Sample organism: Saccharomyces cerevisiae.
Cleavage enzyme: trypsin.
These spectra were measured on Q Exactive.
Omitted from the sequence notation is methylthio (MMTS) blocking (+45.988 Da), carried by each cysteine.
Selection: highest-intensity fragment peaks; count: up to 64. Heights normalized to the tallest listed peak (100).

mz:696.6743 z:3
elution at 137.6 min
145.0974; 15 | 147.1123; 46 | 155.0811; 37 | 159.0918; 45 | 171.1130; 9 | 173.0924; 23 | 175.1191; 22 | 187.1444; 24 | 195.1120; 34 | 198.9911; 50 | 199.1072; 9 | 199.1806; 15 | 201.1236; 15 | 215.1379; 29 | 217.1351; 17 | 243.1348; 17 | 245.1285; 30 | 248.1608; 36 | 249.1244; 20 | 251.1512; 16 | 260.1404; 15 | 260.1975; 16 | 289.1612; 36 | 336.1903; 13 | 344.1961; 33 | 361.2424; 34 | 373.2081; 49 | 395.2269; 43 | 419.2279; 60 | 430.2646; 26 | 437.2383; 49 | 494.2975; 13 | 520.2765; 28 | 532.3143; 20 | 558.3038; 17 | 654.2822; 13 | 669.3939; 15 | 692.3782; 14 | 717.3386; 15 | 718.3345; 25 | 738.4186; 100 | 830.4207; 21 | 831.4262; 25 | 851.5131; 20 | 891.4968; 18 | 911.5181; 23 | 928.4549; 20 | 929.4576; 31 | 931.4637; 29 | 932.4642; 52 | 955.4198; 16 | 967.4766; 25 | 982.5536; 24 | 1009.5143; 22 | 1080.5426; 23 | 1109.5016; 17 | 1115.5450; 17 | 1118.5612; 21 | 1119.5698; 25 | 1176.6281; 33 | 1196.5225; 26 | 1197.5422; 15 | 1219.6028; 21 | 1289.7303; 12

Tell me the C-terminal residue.
Lysine [K].

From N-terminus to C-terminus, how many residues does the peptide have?
Number of residues: 19.

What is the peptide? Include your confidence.
GPSSDSMHLGHMIPFVFTK (prob. 99%)

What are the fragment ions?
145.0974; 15 [unassigned] | 147.1123; 46 [y_1] | 155.0811; 37 [b_2] | 159.0918; 45 [unassigned] | 171.1130; 9 [unassigned] | 173.0924; 23 [unassigned] | 175.1191; 22 [unassigned] | 187.1444; 24 [unassigned] | 195.1120; 34 [unassigned] | 198.9911; 50 [unassigned] | 199.1072; 9 [unassigned] | 199.1806; 15 [unassigned] | 201.1236; 15 [unassigned] | 215.1379; 29 [unassigned] | 217.1351; 17 [unassigned] | 243.1348; 17 [unassigned] | 245.1285; 30 [unassigned] | 248.1608; 36 [y_2] | 249.1244; 20 [unassigned] | 251.1512; 16 [unassigned] | 260.1404; 15 [unassigned] | 260.1975; 16 [unassigned] | 289.1612; 36 [unassigned] | 336.1903; 13 [unassigned] | 344.1961; 33 [internal PFV] | 361.2424; 34 [unassigned] | 373.2081; 49 [unassigned] | 395.2269; 43 [y_3] | 419.2279; 60 [unassigned] | 430.2646; 26 [unassigned] | 437.2383; 49 [unassigned] | 494.2975; 13 [y_4] | 520.2765; 28 [unassigned] | 532.3143; 20 [unassigned] | 558.3038; 17 [unassigned] | 654.2822; 13 [unassigned] | 669.3939; 15 [unassigned] | 692.3782; 14 [unassigned] | 717.3386; 15 [unassigned] | 718.3345; 25 [unassigned] | 738.4186; 100 [y_6] | 830.4207; 21 [unassigned] | 831.4262; 25 [unassigned] | 851.5131; 20 [y_7] | 891.4968; 18 [unassigned] | 911.5181; 23 [unassigned] | 928.4549; 20 [unassigned] | 929.4576; 31 [unassigned] | 931.4637; 29 [unassigned] | 932.4642; 52 [unassigned] | 955.4198; 16 [unassigned] | 967.4766; 25 [y_17(2+)] | 982.5536; 24 [y_8] | 1009.5143; 22 [unassigned] | 1080.5426; 23 [unassigned] | 1109.5016; 17 [unassigned] | 1115.5450; 17 [unassigned] | 1118.5612; 21 [unassigned] | 1119.5698; 25 [unassigned] | 1176.6281; 33 [y_10] | 1196.5225; 26 [unassigned] | 1197.5422; 15 [unassigned] | 1219.6028; 21 [unassigned] | 1289.7303; 12 [y_11]
Probably co-isolated: KKDTPVIEVADNFIFPEK (3+, m/z 697.38): 373.2081 (y_3), 520.2765 (y_4), 669.3939 (b_6), 911.5181 (b_8), 1080.5426 (y_9)